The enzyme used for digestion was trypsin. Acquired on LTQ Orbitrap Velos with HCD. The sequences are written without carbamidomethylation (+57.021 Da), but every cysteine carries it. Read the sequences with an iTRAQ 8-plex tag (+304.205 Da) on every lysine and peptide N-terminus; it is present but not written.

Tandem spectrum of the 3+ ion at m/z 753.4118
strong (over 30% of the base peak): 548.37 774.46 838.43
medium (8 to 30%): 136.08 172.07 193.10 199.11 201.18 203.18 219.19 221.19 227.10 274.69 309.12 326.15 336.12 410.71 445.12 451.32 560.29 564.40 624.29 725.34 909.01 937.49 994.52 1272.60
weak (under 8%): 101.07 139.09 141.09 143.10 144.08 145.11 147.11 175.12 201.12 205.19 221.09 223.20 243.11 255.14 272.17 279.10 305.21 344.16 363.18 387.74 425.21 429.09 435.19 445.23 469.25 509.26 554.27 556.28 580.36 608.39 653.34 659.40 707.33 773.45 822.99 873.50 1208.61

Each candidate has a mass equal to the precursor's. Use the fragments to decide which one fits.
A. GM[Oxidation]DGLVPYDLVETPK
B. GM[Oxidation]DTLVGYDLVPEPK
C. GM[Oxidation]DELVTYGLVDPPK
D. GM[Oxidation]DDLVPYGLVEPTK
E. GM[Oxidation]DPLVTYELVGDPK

Answer: B
The b and y ions that match come to 5 for A, 12 for B, 5 for C, 3 for D and 5 for E.

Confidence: 99%
Labelled peaks: y2 at 548.37 | y4 at 774.46 | b5 at 838.43 | y1 at 451.32 | Imm-Y at 136.08 | b6 at 937.49 | int. PE at 227.10 | y2++ at 274.69 | int. PE-CO at 199.11 | int. GYD at 336.12 | b4 at 725.34 | b3 at 624.29 | int. GY-CO at 193.10 | b7 at 994.52 | b3-CH4SO at 560.29 | b9 at 1272.60 | int. VGYD at 435.19 | intact tag at 305.21 | int. GY at 221.09 | b4-H2O at 707.33 | y4++ at 387.74 | b2 at 509.26 | b6-CH4SO at 873.50 | int. YD at 279.10 | b9-CH4SO at 1208.61 | y3-H2O at 659.40